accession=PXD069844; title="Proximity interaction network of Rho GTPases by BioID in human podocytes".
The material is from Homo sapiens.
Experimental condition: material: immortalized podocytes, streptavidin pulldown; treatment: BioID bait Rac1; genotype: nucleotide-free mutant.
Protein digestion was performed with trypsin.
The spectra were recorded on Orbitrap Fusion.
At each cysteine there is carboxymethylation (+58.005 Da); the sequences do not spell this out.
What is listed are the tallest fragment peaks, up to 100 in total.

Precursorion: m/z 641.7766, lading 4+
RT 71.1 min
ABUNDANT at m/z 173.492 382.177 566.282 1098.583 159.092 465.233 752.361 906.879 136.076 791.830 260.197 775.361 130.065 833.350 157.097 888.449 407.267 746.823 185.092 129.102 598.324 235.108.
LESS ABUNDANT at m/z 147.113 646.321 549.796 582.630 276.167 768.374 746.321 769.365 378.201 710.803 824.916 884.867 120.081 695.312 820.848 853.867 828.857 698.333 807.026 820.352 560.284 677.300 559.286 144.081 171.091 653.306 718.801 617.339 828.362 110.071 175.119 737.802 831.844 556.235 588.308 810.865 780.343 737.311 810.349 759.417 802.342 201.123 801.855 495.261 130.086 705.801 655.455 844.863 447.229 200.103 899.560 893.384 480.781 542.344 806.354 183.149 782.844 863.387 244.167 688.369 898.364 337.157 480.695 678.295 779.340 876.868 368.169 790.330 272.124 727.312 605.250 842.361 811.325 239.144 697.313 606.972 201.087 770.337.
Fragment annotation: y1 at 147.113, y4 at 378.201, y5 at 465.233, y6 at 566.282, y7 at 752.361, y13^2 at 710.803, y14^2 at 746.321, y15^2 at 810.349, y16^2 at 853.867, y21^3 at 779.340, b6 at 695.312, b14^2 at 791.830, b15^2 at 842.361, b16^2 at 906.879, y1-H2O at 129.102, y1-NH3 at 130.086, y5-H2O at 447.229, y7-NH3^2 at 368.169, y8-H2O at 863.387, y14-H2O^2 at 737.311, y14-NH3^2 at 737.802, y16-H2O^2 at 844.863, b6-H2O at 677.300, b6-NH3 at 678.295, b15-H2O^2 at 833.350, b16-NH3^2 at 898.364, a2 at 201.123, H immonium at 110.071, Y immonium at 136.076, W immonium at 159.092, y14^2 13C at 746.823
Top hit: VEHNQSYSQAGITETEWTSGSSK plus a calcium ion in place of two protons (+37.947 Da), site not determined
Conf.: 90%
Neutral mass: 2563.077 Da